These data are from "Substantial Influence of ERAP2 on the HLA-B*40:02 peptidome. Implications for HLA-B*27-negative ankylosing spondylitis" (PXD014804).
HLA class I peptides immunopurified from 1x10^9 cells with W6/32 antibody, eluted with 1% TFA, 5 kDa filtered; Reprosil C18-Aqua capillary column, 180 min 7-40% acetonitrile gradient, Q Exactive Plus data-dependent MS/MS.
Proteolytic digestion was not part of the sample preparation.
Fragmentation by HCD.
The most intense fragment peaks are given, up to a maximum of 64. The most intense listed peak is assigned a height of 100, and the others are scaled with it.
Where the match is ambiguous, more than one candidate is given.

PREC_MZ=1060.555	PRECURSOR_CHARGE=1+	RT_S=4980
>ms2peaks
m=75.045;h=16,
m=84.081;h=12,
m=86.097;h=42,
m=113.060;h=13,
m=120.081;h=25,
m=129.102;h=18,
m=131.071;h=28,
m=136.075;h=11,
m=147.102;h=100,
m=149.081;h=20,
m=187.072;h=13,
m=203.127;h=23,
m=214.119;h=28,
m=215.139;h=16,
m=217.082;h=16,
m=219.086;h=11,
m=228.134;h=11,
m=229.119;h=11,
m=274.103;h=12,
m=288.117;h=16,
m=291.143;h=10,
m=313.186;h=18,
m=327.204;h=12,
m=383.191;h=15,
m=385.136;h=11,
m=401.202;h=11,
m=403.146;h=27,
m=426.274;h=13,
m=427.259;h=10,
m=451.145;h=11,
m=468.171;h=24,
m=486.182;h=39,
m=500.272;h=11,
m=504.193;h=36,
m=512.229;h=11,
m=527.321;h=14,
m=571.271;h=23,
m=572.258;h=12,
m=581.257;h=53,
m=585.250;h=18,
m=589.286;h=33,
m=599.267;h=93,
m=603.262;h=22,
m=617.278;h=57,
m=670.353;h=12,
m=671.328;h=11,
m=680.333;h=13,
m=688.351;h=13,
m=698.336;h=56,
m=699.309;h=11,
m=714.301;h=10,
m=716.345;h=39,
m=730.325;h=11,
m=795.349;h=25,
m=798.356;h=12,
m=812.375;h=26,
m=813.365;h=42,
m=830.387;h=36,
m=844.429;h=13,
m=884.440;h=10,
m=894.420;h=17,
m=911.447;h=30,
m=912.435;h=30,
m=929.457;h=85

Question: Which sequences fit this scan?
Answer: SEGETIVNVL, probability 99%

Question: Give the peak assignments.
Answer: 217.08 is b2, 274.10 is b3, 403.15 is b4, 504.19 is b5, 617.28 is b6, 716.35 is b7, 830.39 is b8, 929.46 is b9, 327.20 is y3-H2O, 426.27 is y4-H2O, 486.18 is b5-H2O, 599.27 is b6-H2O, 698.34 is b7-H2O, 812.38 is b8-H2O, 813.37 is b8-NH3, 911.45 is b9-H2O, 912.44 is b9-NH3, 589.29 is a6, 688.35 is a7, 187.07 is internal-EG, 214.12 is internal-VN, 215.14 is internal-TI, 288.12 is internal-GET, 313.19 is internal-VNV, 401.20 is internal-GETI, 86.10 is imm(L/I)

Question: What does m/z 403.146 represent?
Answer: The peak at m/z 403.146 is the ion b4, which here means the first 4 residues (SEGE), charge 1+.